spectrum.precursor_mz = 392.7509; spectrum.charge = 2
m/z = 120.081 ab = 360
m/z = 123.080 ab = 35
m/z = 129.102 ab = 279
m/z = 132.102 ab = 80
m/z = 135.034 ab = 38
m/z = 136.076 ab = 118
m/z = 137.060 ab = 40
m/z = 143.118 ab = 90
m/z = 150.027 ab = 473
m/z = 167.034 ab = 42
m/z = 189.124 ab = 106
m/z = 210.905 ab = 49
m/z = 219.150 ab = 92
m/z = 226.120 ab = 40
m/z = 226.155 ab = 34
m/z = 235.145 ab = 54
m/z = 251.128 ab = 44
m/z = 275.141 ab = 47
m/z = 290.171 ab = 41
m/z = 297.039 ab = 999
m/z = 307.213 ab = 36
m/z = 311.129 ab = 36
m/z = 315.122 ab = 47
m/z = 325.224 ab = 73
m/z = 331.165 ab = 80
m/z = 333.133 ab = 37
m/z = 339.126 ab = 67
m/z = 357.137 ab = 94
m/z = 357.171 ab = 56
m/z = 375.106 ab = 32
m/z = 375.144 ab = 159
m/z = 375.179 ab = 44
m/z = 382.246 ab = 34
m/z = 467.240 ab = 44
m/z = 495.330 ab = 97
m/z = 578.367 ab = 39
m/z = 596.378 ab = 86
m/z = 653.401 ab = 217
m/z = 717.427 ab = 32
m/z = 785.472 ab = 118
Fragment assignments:
132.10	y1
189.12	y2
290.17	y3
226.16	b2
325.22	b3
382.25	b4
495.33	b5
596.38	b6
653.40	b7
307.21	b3-H2O
578.37	b6-H2O
Candidates, best first:
#1 KPVGLTGL | 99%
Mods: none
Precursor error: +2.3 ppm
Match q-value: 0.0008
From protein: Integrator complex subunit 12 (INTS12, Q96CB8)
Protein positions: 329-336
Organism: Homo sapiens
Precursor neutral mass: 783.487 Da
Order taken from the database: K1-P2

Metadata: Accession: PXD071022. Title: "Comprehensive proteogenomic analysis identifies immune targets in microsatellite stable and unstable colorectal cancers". The biological source of the sample is Homo sapiens. The sample: material: primary tumor tissue (colon); clinical group: mucinous adenocarcinoma; extract: HLA class I peptides (W6/32 immunoprecipitation). The peptides were analyzed without enzymatic digestion. Instrument of acquisition: Orbitrap Ascend.